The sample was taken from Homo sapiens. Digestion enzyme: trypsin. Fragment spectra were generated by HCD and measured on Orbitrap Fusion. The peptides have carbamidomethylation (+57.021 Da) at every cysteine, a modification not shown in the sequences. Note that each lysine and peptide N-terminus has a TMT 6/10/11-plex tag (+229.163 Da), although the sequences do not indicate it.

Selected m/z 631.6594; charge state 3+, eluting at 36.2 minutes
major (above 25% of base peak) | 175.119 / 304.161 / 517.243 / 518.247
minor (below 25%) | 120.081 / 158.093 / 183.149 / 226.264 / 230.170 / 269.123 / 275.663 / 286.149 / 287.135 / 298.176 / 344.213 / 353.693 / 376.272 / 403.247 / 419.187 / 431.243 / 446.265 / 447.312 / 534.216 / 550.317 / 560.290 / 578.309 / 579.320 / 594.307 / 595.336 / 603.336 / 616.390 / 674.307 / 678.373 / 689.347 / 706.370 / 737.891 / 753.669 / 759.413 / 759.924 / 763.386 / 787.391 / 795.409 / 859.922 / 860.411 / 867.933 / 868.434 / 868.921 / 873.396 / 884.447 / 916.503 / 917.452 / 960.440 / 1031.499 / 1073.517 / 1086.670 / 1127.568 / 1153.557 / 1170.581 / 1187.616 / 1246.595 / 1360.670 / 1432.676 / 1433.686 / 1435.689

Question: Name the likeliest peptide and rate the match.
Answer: NSFQPISSLRDDER
Probability: 99%

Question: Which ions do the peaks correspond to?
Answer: y1 (175.119), y2 (304.161), y3 (419.187), y4 (534.216), y10 (1187.616), y10^2+ (594.307), b1 (344.213), b2 (431.243), b3 (578.309), b4 (706.370), b6 (916.503), b11^2+ (737.891), b12^2+ (795.409), b13^2+ (859.922), y1-NH3 (158.093), y2-H2O (286.149), y2-NH3 (287.135), y7-NH3 (873.396), y8-NH3 (960.440), y9-NH3 (1073.517), y10-NH3 (1170.581), b4-NH3 (689.347), a2 (403.247), a3 (550.317), a4 (678.373), PIS internal (298.176), imm. F (120.081), tag ion (230.170)

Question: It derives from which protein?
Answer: RNA-binding protein 10 (RBM10, P98175), residues 671 to 684.

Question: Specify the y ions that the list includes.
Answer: y1, y2, y3, y4 and y10.

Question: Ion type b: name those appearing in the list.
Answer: b1, b2, b3, b4, b6, b11, b12 and b13.